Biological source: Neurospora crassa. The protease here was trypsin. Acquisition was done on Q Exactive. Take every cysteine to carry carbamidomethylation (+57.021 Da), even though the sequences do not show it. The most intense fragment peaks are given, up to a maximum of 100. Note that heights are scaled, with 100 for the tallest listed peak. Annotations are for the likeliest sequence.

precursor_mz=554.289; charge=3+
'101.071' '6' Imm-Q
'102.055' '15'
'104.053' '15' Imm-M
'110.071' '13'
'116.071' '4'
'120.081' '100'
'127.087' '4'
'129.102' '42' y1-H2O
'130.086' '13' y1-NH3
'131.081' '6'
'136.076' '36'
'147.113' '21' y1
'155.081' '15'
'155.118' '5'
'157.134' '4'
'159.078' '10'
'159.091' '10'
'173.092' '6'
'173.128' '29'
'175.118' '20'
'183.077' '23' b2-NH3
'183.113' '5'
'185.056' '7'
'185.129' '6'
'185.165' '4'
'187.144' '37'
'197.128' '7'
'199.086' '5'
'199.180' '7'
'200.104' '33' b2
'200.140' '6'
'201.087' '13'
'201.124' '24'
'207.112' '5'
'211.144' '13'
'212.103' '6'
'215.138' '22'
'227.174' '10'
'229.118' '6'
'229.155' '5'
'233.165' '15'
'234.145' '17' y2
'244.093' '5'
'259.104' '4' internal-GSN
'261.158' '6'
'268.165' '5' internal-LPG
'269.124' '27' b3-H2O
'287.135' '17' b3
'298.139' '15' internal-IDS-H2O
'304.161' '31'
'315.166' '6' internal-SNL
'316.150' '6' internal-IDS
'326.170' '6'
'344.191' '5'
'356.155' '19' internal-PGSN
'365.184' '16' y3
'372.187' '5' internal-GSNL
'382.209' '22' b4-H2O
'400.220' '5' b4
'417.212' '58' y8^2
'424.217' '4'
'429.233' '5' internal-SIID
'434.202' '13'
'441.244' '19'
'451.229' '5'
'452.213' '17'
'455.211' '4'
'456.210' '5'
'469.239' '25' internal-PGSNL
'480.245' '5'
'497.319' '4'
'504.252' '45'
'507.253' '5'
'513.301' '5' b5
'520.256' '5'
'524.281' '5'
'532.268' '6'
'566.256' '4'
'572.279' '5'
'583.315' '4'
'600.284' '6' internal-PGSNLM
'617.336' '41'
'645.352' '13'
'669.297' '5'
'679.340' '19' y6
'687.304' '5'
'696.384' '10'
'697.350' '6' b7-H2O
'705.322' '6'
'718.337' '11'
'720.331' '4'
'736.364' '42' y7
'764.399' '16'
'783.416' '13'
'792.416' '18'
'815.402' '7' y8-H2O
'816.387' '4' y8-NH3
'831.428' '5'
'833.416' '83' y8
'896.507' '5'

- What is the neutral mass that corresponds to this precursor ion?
  That works out to 1659.845 Da: (m/z − 1.00728) × 3.

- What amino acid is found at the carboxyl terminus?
  K, lysine.

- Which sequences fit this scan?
  AQSIIDSLPGSNLMSK, 99%

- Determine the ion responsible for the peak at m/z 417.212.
  At m/z 417.212: y8^2, corresponding to the last 8 residues (PGSNLMSK), charge 2+.

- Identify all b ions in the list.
  b2, b3, b4 and b5.